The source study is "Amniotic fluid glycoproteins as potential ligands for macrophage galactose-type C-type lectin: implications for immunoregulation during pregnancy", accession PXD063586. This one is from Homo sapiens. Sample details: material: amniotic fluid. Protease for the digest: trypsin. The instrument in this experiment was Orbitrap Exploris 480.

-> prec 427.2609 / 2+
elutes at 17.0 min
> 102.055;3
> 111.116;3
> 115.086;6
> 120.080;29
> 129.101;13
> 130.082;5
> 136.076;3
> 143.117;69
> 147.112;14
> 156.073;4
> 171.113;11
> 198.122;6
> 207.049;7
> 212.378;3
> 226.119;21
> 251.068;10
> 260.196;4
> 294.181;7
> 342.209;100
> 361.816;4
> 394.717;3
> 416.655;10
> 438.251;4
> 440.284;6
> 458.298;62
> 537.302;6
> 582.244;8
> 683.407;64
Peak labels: y1 147.112 | y2 260.196 | y4 458.298 | y6 683.407 | y6^2 342.209 | b2 171.113 | y1-H2O 129.101 | y4-H2O 440.284 | a2 143.117 | int. PQ-CO 198.122 | int. PQ 226.119 | int. PQPTI 537.302
Plausible peptides: {"GIPQPTIK": "good, 95%"}
PTMs: none
Share of listed intensity explained: 77%
Cleavages seen: 4 of 7
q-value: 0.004
Source protein: Vascular endothelial growth factor receptor 1 (FLT1, P17948)
Protein's organism: Homo sapiens
Residues whose order the peaks leave open: G1-I2, P3-Q4, P5-T6